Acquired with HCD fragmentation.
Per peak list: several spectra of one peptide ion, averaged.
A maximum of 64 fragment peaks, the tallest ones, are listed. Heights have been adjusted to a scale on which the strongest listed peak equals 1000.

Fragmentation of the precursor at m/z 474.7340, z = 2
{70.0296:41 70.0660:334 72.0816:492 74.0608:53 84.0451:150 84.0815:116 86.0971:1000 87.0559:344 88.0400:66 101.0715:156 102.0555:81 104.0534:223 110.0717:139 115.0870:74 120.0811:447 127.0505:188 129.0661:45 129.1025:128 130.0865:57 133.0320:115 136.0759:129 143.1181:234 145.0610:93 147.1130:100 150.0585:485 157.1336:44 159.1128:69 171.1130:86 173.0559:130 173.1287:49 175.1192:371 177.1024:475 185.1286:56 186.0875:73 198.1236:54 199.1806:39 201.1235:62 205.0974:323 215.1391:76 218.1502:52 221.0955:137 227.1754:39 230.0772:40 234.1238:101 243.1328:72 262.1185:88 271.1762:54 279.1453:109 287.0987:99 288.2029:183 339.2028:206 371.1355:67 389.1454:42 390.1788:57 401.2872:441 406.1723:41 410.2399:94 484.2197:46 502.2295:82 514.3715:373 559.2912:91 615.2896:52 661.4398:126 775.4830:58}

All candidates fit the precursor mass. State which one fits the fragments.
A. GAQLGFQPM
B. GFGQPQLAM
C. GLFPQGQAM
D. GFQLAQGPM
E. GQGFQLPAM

B, that is, GFGQPQLAM.

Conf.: 99%
Fragment assignments: [(70.0660, "P immonium"), (84.0451, "Q-NH3 immonium"), (86.0971, "L/I immonium"), (101.0715, "Q immonium"), (104.0534, "M immonium"), (120.0811, "F immonium"), (150.0585, "y1"), (177.1024, "a2"), (205.0974, "b2"), (221.0955, "y2"), (234.1238, "a3"), (262.1185, "b3"), (339.2028, "int(PQL)"), (390.1788, "b4"), (410.2399, "int(PQLA)"), (559.2912, "y5"), (615.2896, "b6")]